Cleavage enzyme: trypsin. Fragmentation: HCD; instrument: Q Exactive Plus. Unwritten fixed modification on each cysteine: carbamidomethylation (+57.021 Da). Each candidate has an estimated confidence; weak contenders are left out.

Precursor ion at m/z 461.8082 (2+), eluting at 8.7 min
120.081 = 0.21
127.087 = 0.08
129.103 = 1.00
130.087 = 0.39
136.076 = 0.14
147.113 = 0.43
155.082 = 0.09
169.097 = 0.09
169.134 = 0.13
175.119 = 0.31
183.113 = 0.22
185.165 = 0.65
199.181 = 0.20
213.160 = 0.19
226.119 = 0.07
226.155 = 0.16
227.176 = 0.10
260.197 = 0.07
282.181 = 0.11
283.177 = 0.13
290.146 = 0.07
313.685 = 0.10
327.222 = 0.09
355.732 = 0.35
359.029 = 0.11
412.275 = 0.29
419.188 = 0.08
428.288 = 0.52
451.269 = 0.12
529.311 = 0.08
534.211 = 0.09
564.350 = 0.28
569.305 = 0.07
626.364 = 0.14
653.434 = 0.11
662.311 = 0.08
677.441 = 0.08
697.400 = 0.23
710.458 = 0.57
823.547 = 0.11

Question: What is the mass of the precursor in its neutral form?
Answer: 921.602 Da, i.e. (m/z − 1.00728) × 2.

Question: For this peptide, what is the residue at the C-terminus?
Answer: Lysine, written K.

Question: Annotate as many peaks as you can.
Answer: 127.087: internal-GP-CO, 129.103: y1-H2O, 130.087: y1-NH3, 147.113: y1, 155.082: internal-GP, 169.097: internal-PA, 185.165: a2, 213.160: b2, 226.155: internal-PK, 260.197: y2, 282.181: internal-PAL, 283.177: internal-GPK, 327.222: y6^2, 355.732: y7^2, 412.275: y8^2, 428.288: y4, 653.434: y6, 710.458: y7, 823.547: y8

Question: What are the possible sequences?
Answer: VLGPKPALK
Probability: 0.99

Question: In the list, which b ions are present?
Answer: b2.

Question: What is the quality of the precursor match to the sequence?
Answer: Since the calculated m/z is 461.8078, the error works out to +0.8 ppm.

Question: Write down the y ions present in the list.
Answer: y1, y2, y4, y6, y7 and y8.

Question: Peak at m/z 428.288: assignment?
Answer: That's y4 at m/z 428.288, in other words the last 4 residues (PALK), charge 1+.